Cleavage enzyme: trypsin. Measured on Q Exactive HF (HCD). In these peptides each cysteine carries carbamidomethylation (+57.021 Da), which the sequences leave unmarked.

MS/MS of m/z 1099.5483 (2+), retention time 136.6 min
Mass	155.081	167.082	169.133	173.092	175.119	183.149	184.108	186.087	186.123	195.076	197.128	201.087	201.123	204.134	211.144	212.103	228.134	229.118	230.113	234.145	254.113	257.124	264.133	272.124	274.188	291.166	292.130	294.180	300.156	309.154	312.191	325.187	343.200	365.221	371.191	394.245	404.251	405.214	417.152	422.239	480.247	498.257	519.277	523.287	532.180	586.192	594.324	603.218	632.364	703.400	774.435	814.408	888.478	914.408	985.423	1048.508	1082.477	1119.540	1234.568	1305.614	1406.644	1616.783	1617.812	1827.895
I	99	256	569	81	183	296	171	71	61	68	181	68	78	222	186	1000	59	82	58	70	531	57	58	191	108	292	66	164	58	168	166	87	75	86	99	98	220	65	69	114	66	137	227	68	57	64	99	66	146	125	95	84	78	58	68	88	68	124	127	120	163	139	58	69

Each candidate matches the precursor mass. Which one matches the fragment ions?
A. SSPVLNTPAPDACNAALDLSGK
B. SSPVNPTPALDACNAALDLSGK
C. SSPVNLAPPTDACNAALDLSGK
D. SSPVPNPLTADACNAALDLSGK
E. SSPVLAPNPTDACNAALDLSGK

Answer D: SSPVPNPLTADACNAALDLSGK.

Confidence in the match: near certain, 99%
Fragment annotation: 186.123 y2-H2O, 204.134 y2, 254.113 b3-H2O, 257.124 NAA internal, 272.124 b3, 291.166 y3, 294.180 PVP internal, 300.156 ALD internal, 309.154 PNP internal, 312.191 PLT internal, 325.187 NPL internal, 343.200 a4, 371.191 b4, 404.251 y4, 417.152 ACNA internal, 422.239 PNPL internal, 498.257 PLTAD internal, 519.277 y5, 523.287 PNPLT internal, 594.324 PNPLTA internal, 632.364 y6, 703.400 y7, 774.435 y8, 888.478 y9, 1048.508 y10, 1119.540 y11, 1234.568 y12, 1305.614 y13, 1406.644 y14, 1616.783 y16, 1827.895 y18